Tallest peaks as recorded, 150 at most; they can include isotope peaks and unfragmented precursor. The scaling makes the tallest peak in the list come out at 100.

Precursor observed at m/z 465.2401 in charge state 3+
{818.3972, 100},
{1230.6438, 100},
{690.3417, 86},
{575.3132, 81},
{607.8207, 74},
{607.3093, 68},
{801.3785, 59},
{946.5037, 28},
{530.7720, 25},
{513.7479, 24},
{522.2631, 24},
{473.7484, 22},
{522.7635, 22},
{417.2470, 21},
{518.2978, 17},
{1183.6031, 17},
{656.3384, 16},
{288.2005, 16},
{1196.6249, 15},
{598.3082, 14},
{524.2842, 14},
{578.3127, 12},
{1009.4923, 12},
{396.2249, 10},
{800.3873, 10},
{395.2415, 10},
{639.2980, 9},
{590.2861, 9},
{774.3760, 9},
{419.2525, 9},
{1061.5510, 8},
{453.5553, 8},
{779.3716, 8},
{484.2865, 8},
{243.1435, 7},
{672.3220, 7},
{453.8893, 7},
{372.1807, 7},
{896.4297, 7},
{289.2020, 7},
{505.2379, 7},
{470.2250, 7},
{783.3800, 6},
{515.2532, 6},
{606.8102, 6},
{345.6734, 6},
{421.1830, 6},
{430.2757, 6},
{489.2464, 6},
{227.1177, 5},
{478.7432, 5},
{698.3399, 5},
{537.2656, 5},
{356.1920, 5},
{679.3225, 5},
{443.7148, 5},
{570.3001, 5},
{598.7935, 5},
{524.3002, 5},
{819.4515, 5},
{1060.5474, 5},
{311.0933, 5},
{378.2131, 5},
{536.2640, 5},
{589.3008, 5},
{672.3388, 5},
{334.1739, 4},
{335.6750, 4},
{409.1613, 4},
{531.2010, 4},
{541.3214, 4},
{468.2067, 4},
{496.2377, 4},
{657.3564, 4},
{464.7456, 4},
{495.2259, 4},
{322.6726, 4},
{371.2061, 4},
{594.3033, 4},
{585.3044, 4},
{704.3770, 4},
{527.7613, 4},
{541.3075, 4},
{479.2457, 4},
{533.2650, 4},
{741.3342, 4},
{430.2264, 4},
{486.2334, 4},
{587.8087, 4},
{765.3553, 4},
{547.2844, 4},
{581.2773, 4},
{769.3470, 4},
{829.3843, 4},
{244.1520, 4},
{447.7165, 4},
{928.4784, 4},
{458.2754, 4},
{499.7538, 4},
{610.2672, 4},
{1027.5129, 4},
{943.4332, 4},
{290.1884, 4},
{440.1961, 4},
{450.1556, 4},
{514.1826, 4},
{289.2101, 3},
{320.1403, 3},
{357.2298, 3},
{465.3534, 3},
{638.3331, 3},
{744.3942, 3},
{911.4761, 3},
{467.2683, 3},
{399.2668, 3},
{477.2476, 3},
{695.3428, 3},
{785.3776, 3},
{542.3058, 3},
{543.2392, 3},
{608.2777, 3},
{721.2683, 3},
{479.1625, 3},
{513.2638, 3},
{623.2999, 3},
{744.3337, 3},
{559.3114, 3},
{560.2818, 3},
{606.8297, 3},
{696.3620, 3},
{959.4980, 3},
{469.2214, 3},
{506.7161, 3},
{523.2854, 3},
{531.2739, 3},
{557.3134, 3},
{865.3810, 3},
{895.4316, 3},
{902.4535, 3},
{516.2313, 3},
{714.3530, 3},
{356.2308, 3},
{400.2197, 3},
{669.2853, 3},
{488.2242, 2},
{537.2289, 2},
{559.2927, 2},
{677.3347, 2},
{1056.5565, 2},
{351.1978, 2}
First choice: YGLNKQDGTELR
Probability: 0.99
Could also be: nothing close
Calculated mass: 1392.6997 Da; Bonds covered: 9 of 11; Protein match: DUF3078 domain-containing protein (BKM63_08610, A0A1J7BW74); Location: 93-104; Organism: Flavobacterium johnsoniae; Residues the ladder does not order: G2-L3, L11-R12
Peak assignments: 243.1435 (internal NK), 288.2005 (y2), 289.2020 (y2 13C), 334.1739 (b3), 345.6734 (y6^2), 356.2308 (internal LNK), 371.2061 (internal NKQ), 400.2197 (y3-17), 417.2470 (y3), 473.7484 (y8^2), 484.2865 (internal LNKQ), 486.2334 (internal NKQD), 489.2464 (b9^2), 518.2978 (y4), 522.2631 (y9-17^2), 522.7635 (y9-17^2 13C), 530.7720 (y9^2), 531.2739 (y9^2 13C), 557.3134 (y5-18), 559.2927 (b5-17), 575.3132 (y5), 578.3127 (y10-18^2), 606.8102 (y11-18^2), 607.3093 (y11-17^2), 672.3388 (y6-18), 690.3417 (y6), 704.3770 (b6), 800.3873 (y7-18), 801.3785 (b7-18), 818.3972 (y7), 928.4784 (y8-18), 946.5037 (y8), 1060.5474 (y9), 1230.6438 (y11)

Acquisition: Species sampled: Flavobacterium johnsoniae. Recorded for this sample: medium: CYE medium. enzyme=trypsin. Spectra were acquired on timsTOF Pro.